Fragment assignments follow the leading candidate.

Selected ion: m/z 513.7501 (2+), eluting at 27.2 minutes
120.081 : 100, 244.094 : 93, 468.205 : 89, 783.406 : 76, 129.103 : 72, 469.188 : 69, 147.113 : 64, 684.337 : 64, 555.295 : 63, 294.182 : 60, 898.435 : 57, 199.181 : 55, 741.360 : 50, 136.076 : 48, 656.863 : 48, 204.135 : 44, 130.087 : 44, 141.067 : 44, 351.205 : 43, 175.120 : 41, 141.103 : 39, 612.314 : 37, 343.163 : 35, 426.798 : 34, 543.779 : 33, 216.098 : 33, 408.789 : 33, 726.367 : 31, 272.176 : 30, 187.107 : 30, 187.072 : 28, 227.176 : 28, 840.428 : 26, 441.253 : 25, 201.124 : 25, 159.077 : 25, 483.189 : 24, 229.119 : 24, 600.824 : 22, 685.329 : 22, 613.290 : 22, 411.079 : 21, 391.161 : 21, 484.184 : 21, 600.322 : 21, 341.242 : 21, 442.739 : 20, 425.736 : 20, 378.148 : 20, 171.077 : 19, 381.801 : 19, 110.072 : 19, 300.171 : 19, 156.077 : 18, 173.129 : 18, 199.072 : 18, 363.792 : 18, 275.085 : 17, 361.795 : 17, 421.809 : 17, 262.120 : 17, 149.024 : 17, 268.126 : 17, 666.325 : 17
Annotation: 120.081: F immonium; 129.103: y(1)-H2O; 130.087: y(1)-NH3; 147.113: y(1); 216.098: a(2); 244.094: b(2); 294.182: y(2); 343.163: b(3); 391.161: internal ENF; 441.253: y(3); 555.295: y(4); 666.325: y(5)-H2O; 684.337: y(5); 783.406: y(6); 898.435: y(7)
Top hit: (+57.02)-ADVENFFK
Assignment confidence: high, 85%
Lower-ranked matches: AD(+57.02)VENFFK - very low, 5%
Localization is not certain.
Formula: C47H67N11O15; Error: +3.7 ppm; Explained intensity: 36%; Cleavages seen: 7 of 7; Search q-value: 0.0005; Observed mass: 1025.486 Da; Residues the ladder does not order: none

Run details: The sample is from Arabidopsis thaliana. Experimental condition: strain: Col-0; extract: anti-FLAG immunoprecipitation of pupylated proteins. The proteins had been digested by trypsin. Acquisition: HCD on Orbitrap Fusion Lumos.